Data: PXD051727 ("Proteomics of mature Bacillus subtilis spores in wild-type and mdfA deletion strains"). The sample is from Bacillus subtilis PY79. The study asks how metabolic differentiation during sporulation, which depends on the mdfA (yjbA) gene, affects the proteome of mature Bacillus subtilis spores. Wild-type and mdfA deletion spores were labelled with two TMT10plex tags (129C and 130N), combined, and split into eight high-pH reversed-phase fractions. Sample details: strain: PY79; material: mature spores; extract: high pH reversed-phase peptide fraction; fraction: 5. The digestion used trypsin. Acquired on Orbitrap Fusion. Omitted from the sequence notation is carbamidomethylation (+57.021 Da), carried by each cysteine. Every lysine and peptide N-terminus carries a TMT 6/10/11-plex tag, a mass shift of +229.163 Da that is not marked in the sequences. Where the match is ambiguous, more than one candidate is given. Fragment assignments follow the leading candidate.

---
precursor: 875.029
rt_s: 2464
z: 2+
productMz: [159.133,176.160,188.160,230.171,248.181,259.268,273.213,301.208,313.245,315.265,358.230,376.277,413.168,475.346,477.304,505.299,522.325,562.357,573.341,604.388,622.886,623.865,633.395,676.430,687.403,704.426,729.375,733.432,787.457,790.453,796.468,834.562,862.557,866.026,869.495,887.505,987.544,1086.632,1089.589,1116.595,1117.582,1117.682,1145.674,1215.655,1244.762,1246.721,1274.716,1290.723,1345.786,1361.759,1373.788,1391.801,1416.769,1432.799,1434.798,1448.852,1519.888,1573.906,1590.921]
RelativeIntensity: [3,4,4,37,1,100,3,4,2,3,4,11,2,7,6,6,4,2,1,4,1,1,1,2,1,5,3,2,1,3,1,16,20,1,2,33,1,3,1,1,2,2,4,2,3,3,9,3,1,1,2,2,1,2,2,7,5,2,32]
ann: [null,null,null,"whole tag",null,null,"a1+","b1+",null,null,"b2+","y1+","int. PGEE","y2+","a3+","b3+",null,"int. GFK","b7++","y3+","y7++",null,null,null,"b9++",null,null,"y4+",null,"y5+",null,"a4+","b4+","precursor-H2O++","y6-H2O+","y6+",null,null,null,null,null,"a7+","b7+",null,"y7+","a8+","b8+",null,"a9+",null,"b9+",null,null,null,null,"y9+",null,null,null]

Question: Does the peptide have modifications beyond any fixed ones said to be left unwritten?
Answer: Nope.

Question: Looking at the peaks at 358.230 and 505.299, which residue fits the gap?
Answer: With a residue mass of 147.068, phenylalanine (F) matches the gap of 147.069.

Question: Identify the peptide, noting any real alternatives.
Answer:
* AGFKPGEEVK [99%]